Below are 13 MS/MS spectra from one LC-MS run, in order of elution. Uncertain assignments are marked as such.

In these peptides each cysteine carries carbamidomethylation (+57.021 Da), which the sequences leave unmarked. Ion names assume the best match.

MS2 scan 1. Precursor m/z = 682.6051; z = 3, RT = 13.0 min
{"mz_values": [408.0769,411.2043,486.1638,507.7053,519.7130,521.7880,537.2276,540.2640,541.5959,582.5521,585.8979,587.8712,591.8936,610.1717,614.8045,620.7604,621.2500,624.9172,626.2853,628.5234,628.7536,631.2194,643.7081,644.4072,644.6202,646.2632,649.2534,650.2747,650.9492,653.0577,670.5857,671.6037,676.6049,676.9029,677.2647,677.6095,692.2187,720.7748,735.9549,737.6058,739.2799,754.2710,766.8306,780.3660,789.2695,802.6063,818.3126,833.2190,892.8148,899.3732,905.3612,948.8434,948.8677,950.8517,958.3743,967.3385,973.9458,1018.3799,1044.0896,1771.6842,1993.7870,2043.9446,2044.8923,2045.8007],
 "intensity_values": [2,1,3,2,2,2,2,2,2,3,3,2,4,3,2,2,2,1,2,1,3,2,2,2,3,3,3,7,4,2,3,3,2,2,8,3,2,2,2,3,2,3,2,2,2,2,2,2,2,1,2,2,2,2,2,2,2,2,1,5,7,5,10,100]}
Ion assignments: b4 411.20, b11++ 620.76, p-H2O+++ 676.60, y12++ 754.27, b8 780.37, y6-NH3 789.27, y13++ 818.31, p 2045.80
Shortlist:
1. SSVHQPGSHYCQGCAY(+79.97)K - 0.80
2. SSVHQPGSHY(+79.97)CQGCAYK - 0.10
The peaks do not settle the modification site.

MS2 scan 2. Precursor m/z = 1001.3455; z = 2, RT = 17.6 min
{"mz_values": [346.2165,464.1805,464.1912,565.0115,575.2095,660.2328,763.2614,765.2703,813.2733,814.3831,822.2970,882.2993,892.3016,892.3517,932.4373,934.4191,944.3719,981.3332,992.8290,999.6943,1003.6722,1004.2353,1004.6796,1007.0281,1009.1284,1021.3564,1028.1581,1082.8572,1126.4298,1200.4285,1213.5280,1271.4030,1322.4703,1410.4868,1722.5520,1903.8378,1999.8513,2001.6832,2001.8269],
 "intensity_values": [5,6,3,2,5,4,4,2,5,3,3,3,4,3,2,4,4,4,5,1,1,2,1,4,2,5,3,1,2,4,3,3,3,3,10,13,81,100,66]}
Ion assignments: b4 464.18, b5-H2O 575.21, y5 763.26, b7 765.27, y13++ 813.27, y6 892.30, b9 981.33, p-NH3++ 992.83, y7 1021.36, b12-H2O 1322.47, y14-H2O 1722.55, p 2001.68
Shortlist:
1. FNDSEGDDTEETEDY(+79.97)R - 0.80
2. FNDSEGDDTEET(+79.97)EDYR - 0.10
The peaks do not settle the modification site.

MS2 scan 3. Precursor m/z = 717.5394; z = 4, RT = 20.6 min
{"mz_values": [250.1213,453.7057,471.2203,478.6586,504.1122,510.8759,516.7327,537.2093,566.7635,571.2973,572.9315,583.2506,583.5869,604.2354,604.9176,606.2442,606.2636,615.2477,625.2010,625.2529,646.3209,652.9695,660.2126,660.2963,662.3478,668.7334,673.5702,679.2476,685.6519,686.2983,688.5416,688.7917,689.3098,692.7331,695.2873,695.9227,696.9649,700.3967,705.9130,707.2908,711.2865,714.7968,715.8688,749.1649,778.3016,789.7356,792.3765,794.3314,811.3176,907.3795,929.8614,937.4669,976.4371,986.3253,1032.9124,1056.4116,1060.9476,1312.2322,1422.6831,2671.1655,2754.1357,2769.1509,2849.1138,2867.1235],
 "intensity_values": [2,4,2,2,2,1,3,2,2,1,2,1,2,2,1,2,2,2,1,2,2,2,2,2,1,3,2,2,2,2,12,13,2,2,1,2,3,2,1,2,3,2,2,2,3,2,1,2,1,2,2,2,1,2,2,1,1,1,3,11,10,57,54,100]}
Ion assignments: y7++ 453.71, y9-H3PO4++ 516.73, y8++ 537.21, y15+++ 604.92, y10-H2O++ 606.24, y10++ 615.25, y5 662.35, b11-H2O++ 688.79, b13-NH3++ 811.32, p 2867.12
Shortlist:
1. EEKES(+79.97)EDKPEIEDVGS(+79.97)DEEEEKK - 0.90
Elemental formula: C110H177N27O58P2 | Mass error: +2.8 ppm | Share of listed intensity explained: 35%

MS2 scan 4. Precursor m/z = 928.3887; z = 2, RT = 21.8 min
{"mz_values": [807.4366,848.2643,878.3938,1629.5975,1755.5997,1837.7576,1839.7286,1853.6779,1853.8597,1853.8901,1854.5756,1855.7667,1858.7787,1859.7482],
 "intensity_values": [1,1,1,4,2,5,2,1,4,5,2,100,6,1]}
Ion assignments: b7 807.44, y5 848.26, y12 1629.60, p 1855.77
Shortlist:
1. LISQDIHSNTY(+79.97)NY(+79.97)K - 0.35
2. LISQDIHSNT(+79.97)Y(+79.97)NYK - 0.10
3. LISQDIHSNT(+79.97)YNY(+79.97)K - 0.10
The peaks do not settle the modification site.

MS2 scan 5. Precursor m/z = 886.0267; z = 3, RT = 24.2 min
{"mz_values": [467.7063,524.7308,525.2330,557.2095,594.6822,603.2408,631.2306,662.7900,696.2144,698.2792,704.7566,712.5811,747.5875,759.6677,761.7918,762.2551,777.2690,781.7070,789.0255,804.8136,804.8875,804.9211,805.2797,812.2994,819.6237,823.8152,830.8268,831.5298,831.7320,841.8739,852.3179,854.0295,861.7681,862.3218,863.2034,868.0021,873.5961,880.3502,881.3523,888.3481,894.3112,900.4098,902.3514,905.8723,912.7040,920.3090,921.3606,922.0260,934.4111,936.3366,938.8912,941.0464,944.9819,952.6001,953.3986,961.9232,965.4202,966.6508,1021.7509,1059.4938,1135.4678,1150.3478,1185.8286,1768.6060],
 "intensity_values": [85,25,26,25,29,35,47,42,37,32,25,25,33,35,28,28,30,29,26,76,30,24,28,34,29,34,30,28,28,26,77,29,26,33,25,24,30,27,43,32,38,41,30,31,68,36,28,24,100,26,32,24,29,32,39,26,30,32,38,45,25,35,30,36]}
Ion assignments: y8++ 467.71, y9++ 524.73, y9++ isotope 525.23, b6-NH3 603.24, p-NH3+++ 880.35, b8 920.31, y8 934.41, y10 1135.47
Shortlist:
1. GPNYTSGY(+79.97)GTNSELSNPSETESER - 0.40
2. GPNY(+79.97)TSGYGTNSELSNPSETESER - 0.15
The peaks do not settle the modification site.

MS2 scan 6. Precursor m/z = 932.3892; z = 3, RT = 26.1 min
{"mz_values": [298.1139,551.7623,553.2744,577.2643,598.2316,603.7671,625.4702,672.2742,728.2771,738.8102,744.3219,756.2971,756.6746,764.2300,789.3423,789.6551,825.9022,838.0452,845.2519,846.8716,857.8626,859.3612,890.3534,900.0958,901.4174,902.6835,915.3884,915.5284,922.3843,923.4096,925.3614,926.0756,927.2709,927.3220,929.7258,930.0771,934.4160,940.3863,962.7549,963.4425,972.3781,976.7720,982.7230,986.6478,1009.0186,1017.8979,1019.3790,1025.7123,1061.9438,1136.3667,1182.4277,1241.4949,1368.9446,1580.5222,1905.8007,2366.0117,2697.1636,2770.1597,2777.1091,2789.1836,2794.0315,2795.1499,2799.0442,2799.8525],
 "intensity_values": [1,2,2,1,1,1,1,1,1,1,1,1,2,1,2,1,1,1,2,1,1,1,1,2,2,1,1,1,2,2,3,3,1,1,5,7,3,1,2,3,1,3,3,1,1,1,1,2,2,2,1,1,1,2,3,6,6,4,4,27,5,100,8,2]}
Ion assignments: y10++ 577.26, b9 890.35, y17 1905.80, y21 2366.01, p 2795.15
Shortlist:
1. GEGDAPFSEPGTTS(+79.97)TQRPSS(+79.97)PETATK - 0.15
2. GEGDAPFSEPGT(+79.97)TSTQRPSS(+79.97)PETATK - 0.05
3. GEGDAPFSEPGTT(+79.97)STQRPSS(+79.97)PETATK - 0.05
The peaks do not settle the modification site.

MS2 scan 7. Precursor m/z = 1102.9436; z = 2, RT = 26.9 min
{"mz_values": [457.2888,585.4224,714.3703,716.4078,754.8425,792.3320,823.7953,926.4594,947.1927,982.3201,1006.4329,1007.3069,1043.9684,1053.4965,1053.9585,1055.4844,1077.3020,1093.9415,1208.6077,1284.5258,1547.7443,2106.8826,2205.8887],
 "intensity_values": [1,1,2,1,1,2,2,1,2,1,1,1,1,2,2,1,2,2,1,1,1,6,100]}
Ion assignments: no assignments
Shortlist: no reliable match

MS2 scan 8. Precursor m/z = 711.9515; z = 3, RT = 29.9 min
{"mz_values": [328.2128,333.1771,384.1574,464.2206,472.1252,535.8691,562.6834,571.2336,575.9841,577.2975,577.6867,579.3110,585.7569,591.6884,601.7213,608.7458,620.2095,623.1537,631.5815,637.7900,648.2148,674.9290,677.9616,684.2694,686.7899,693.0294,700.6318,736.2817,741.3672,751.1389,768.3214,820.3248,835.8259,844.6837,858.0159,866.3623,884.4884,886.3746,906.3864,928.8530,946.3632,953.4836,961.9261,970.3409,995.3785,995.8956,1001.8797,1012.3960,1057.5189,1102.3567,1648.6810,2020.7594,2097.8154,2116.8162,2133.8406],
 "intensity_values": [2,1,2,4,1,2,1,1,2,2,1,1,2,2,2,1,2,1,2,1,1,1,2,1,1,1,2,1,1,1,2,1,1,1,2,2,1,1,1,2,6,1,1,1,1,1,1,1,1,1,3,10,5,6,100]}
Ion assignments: y3 333.18, y4 464.22, y5 577.30, y9++ 585.76, y6 820.32, b12++ 835.83, y14++ 946.36, y15-H2O++ 1001.88, y13 1648.68, y15 2020.76, p 2133.84
Shortlist:
1. LEY(+79.97)NYNSHNVY(+79.97)IMADK - 0.35
2. LEY(+79.97)NY(+79.97)NSHNVYIMADK - 0.35
3. LEYNY(+79.97)NSHNVY(+79.97)IMADK - 0.20
The peaks do not settle the modification site.

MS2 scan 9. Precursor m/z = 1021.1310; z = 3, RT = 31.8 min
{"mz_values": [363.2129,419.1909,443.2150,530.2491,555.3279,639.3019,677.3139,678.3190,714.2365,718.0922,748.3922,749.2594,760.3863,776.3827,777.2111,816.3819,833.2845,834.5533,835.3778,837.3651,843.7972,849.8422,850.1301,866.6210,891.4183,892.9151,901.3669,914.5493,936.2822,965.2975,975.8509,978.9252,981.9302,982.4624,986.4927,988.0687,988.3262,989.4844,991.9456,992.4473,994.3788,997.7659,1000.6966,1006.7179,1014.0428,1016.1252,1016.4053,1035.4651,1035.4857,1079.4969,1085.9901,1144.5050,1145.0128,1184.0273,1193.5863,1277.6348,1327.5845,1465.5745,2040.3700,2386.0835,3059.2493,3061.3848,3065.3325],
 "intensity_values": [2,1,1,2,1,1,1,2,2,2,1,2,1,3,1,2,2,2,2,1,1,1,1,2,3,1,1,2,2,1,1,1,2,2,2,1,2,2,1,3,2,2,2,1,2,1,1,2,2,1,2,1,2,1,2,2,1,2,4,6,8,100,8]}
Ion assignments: y6-H2O++ 363.21, b4 443.22, b5 530.25, b6 677.31, a7 748.39, b7 776.38, b8 891.42, y17++ 892.92, y20-H3PO4++ 986.49, y19++ 991.95, b9 992.45, y20++ 1035.47, b10 1079.50, y21++ 1085.99, y23-H2O++ 1184.03, p 3061.38
Shortlist:
1. VVDESFVDTSPTGPSSADATTSS(+79.97)EELPKK - 0.25
2. VVDESFVDTSPTGPSSADATTS(+79.97)SEELPKK - 0.20
3. VVDESFVDTSPTGPSS(+79.97)ADATTSSEELPKK - 0.10
4. VVDESFVDTSPTGPS(+79.97)SADATTSSEELPKK - 0.10
The peaks do not settle the modification site.

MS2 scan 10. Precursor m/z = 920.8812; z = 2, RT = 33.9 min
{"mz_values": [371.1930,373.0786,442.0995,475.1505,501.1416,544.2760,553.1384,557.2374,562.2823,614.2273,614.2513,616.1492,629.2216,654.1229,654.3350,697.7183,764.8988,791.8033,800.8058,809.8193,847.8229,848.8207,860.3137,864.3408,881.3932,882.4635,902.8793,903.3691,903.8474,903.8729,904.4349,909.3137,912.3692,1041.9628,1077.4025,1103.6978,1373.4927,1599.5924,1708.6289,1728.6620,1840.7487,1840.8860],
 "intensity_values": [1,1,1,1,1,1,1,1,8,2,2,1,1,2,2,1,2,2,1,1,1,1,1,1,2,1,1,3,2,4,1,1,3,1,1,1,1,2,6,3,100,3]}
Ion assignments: b3 371.19, y4 562.28, b4 614.23, b12++ 847.82, y12++ 864.34, y7 904.43, p-NH3++ 912.37, y11 1599.59, p 1840.75
Shortlist:
1. IQEY(+79.97)CYDNIHFMK - 0.85
Elemental formula: C79H114N19O26PS2 | Mass error: +6.4 ppm | Share of listed intensity explained: 68%

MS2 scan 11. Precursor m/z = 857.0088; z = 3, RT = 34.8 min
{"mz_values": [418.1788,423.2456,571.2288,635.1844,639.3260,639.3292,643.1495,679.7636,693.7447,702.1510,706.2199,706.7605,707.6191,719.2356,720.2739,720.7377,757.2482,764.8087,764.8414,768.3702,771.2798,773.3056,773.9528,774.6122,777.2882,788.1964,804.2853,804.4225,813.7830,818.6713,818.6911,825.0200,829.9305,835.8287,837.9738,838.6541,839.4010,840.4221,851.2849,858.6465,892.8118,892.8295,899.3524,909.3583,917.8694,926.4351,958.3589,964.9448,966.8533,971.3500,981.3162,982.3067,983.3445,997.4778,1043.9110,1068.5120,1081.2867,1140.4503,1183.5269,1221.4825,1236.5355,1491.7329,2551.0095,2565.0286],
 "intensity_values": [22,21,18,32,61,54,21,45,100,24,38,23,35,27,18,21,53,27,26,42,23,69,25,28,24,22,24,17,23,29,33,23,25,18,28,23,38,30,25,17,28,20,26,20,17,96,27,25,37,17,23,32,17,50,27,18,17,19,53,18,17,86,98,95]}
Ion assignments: b5 571.23, y5 639.33, b12++ 693.74, y6 768.37, b15-H3PO4++ 773.31, y7 839.40, y8 926.44, b9-H3PO4 981.32, y9 997.48, y10 1068.51, y11 1183.53
Shortlist:
1. TATCHS(+79.97)SSS(+79.97)PPIDAASAEPYGFR - 0.25
2. TATCHSS(+79.97)SS(+79.97)PPIDAASAEPYGFR - 0.20
3. TATCHSSS(+79.97)S(+79.97)PPIDAASAEPYGFR - 0.20
4. TATCHS(+79.97)SS(+79.97)SPPIDAASAEPYGFR - 0.10
The peaks do not settle the modification site.

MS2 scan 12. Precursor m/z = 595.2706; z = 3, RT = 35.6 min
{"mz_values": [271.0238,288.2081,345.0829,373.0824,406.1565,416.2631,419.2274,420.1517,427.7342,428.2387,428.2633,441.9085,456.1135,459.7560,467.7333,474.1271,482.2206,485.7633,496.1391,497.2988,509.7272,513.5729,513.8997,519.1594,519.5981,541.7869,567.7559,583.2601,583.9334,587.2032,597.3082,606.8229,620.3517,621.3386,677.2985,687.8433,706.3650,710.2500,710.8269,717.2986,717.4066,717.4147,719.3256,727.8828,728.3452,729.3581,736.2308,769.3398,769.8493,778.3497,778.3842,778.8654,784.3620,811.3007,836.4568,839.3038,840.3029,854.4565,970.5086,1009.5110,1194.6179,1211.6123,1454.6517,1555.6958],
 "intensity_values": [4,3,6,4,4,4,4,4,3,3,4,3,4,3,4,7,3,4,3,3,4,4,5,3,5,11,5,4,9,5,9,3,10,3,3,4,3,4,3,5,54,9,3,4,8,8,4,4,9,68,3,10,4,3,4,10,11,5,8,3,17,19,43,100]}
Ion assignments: y2 288.21, int. T(+79.97)Y 345.08, y3 416.26, y7-NH3++ 419.23, y7++ 427.73, y7++ isotope 428.24, int. T(+79.97)YE-H2O 456.11, int. T(+79.97)YE 474.13, y9++ 541.79, y10-H2O++ 597.31, y5 620.35, y11++ 687.84, y6 717.41, y12-H3PO4++ 729.36, y12-H2O++ 769.34, y12-NH3++ 769.85, y12++ 778.35, y7 854.46, y10 1211.61, y12 1555.70
Shortlist:
1. EVT(+79.97)YELDHPGFQIR - 0.85
2. EVTY(+79.97)ELDHPGFQIR - 0.10
The peaks do not settle the modification site.
Elemental formula: C77H115N20O27P | Mass error: -4.4 ppm | Share of listed intensity explained: 57%

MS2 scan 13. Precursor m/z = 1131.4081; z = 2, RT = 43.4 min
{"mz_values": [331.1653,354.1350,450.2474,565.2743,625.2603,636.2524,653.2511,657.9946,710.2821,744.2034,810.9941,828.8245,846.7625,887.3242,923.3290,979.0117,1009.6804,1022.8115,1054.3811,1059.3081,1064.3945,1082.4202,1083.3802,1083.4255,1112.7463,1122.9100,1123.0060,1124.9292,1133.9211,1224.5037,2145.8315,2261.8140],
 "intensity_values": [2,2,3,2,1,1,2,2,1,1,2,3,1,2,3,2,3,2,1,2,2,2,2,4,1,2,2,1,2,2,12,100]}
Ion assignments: y3 450.25, y4 565.27, b7 710.28, y6 923.33, p-H3PO4++ 1082.42, p-NH3++ 1122.91, p 2261.81
Shortlist:
1. SAAEMYGSS(+79.97)FDLDY(+79.97)DFQR - 0.50
2. SAAEMYGS(+79.97)SFDLDY(+79.97)DFQR - 0.40
The peaks do not settle the modification site.

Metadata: Sample source (organism): Homo sapiens. HEK293T cells expressing GFP-fused SRC kinase domain variants were compared with GFP-only control cells. Phosphopeptides were enriched and analysed by phosphoproteomics to study the effects of the variants. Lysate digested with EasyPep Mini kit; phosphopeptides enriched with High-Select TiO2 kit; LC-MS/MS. Experimental condition: strain: HEK293T; material: cell lysate; extract: TiO2 phosphopeptide enrichment. Protein cleavage by trypsin.